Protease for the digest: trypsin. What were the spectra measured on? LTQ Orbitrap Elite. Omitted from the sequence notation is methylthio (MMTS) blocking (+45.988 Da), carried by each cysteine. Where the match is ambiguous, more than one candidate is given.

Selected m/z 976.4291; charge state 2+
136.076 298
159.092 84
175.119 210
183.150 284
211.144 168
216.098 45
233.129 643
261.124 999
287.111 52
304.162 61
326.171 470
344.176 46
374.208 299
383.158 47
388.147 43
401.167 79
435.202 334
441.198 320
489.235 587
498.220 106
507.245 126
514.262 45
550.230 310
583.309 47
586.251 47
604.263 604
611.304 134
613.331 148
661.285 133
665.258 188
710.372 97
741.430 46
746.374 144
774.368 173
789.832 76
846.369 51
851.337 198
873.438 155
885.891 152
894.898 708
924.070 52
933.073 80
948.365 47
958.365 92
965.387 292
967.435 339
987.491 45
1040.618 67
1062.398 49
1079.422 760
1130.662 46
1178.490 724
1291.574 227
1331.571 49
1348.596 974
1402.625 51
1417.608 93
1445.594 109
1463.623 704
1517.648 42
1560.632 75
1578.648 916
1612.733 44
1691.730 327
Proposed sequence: YPIDN(deam)GIVNNWDDMER [very strong]
PTMs: deamidation on N5
Formula: C84H122N22O30S
Mass error: +0.9 ppm
Share of listed intensity explained: 88%
Cleavages seen: 15 of 15
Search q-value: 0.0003
Measured neutral mass: 1950.844 Da
Peak annotations: {"175.12": "y1", "304.16": "y2", "435.20": "y3", "550.23": "y4", "665.26": "y5", "851.34": "y6", "965.39": "y7", "1079.42": "y8", "1178.49": "y9", "1291.57": "y10", "1348.60": "y11", "1463.62": "y12", "1578.65": "y13", "789.83": "y13^2", "1691.73": "y14", "846.37": "y14^2", "894.90": "y15^2", "261.12": "b2", "374.21": "b3", "489.24": "b4", "604.26": "b5", "661.29": "b6", "774.37": "b7", "873.44": "b8", "1402.63": "b12", "1517.65": "b13", "1062.40": "y8-NH3", "1331.57": "y11-NH3", "1560.63": "y13-H2O", "885.89": "y15-H2O^2", "586.25": "b5-H2O", "233.13": "a2", "746.37": "a7", "183.15": "internal-PI-CO", "211.14": "internal-PI", "326.17": "internal-PID", "401.17": "internal-IDN(deam)G", "441.20": "internal-PIDN(deam)", "498.22": "internal-PIDN(deam)G", "611.30": "internal-PIDN(deam)GI", "136.08": "Y immonium", "159.09": "W immonium"}